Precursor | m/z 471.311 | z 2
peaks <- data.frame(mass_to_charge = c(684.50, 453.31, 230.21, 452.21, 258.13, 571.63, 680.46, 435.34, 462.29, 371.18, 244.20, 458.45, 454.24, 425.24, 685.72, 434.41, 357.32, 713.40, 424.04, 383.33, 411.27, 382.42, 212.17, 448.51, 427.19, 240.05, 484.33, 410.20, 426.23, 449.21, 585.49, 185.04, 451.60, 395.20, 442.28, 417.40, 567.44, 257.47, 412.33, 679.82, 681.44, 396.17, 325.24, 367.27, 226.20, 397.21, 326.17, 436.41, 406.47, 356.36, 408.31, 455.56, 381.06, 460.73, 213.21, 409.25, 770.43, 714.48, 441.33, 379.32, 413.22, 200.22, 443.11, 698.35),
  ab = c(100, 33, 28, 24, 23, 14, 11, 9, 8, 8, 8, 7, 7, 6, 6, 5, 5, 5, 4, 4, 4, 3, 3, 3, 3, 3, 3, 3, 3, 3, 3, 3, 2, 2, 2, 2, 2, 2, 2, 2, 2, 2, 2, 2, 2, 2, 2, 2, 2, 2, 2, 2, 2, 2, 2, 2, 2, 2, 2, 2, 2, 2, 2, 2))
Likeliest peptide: (+57.02)-SIILTIPK 60%
Neutral mass: 940.607 Da
Assigned peaks: 244.20 (y2+); 357.32 (y3+); 684.50 (y6+); 258.13 (b2+); 371.18 (b3+); 484.33 (b4+); 585.49 (b5+); 226.20 (y2-H2O+); 567.44 (b5-H2O+); 680.46 (b6-H2O+); 230.21 (a2+); 462.29 (precursor-H2O++); 681.44 (b6-H2O+ iso1)

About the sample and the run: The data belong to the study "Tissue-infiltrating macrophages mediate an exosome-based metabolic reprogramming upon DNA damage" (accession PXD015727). The sample was prepared from Mus musculus. Sample details: run type: fraction series; material: bone marrow-derived macrophage conditioned medium; medium: serum-free medium; time: 24 hours culture; extract: SDS-PAGE gel slices, in-gel trypsin digest. Proteins were cut into peptides with trypsin. What were the spectra measured on? LTQ Orbitrap. Fragment m/z values are accurate only to about 0.5.